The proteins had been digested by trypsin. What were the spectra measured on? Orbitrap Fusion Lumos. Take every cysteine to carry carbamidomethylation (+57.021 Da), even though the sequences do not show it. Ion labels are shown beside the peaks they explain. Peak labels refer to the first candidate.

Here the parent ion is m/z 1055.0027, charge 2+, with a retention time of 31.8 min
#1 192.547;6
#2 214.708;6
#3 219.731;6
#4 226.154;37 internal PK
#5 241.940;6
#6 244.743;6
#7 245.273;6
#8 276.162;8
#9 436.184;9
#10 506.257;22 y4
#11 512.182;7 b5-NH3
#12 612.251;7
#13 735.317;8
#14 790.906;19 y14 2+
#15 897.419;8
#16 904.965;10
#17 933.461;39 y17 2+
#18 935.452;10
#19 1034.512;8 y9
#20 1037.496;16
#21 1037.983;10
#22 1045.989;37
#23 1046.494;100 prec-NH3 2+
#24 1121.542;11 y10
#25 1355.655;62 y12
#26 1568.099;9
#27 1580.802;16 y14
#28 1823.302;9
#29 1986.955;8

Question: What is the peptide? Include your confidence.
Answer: QDGPMPKPHSVSLNDTETR, 0.99